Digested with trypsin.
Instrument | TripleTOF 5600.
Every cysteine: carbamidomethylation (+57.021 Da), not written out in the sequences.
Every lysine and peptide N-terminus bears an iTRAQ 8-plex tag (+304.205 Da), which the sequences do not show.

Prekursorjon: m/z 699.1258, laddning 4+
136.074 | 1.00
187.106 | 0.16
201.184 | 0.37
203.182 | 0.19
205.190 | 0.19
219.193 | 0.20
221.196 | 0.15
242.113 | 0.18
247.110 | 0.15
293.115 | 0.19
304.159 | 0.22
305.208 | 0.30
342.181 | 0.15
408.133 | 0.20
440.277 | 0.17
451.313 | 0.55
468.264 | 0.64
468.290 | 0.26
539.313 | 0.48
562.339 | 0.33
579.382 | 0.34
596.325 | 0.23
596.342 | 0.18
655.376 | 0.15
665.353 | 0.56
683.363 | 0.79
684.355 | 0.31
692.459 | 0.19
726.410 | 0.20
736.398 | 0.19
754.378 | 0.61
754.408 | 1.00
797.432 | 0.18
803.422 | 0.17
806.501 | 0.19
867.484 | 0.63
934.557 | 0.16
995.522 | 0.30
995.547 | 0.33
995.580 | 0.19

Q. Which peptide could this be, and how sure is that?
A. YAGSALQYEDVSTAVQNLQK (confidence 0.99)

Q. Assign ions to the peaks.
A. 136.074 is immonium Y | 754.408 is b5 | 683.363 is b4 | 867.484 is b6 | 665.353 is b4-H2O | 451.313 is y1 | 539.313 is b2 | 579.382 is y2 | 995.547 is b7 | 562.339 is y2-NH3 | 726.410 is a5 | 293.115 is int(YE) | 692.459 is y3 | 736.398 is b5-H2O | 806.501 is y4 | 596.342 is b3 | 440.277 is a1 | 187.106 is int(VS) | 934.557 is y5

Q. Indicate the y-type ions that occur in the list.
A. y1, y2, y3, y4 and y5.

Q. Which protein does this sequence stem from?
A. Vesicle trafficking 1 (VTA1, A0ABI7WS36), residues 292 to 311.